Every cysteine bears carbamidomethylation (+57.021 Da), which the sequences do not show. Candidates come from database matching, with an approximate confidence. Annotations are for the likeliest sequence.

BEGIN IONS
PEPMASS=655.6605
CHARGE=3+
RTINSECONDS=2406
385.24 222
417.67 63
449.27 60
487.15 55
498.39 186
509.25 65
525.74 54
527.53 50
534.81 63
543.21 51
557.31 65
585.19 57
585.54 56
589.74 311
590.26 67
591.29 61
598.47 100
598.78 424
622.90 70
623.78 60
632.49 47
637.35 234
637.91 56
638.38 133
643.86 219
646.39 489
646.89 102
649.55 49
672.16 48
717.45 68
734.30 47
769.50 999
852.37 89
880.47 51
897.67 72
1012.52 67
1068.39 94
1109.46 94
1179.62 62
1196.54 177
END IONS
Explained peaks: y4 at 498.39, y7 +PSS at 769.50, y7(2+) at 385.24, y8(2+) +Q at 449.27, y9 +D at 1012.52, y10(2+) +T at 557.31, b9 at 852.37, b11 +TD at 1068.39, b11(2+) at 534.81, b12 +Q at 1196.54, b12(2+) at 598.78, b15(2+) +PSS at 734.30, y8-NH3 at 880.47, b9-H2O(2+) at 417.67, b11-H2O(2+) at 525.74, b12-H2O(2+) or y17(3+) at 589.74
Peptide: QAAHSGTAQTDQPSSPLLR
Certainty: 90%
Molecular formula: C81H133N27O30
Calculated monoisotopic mass: 1963.9712 Da
Matched intensity: 56%
Cleavages seen: 5 of 18
Protein match: PKZILLA-2 giant polyketide synthase (PKZILLA-2, A0AB34JL72)
Measured neutral mass: 1963.960 Da
Order not fixed by the main ion series: Q1-Q9, P13-S15, P16-R19

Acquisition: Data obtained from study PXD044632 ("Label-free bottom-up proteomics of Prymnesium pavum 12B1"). The origin of the sample is Prymnesium parvum. Digestion: trypsin. Fragmentation: CID; instrument: Orbitrap Fusion. Fragment masses are of low resolution, good to about 0.5 m/z.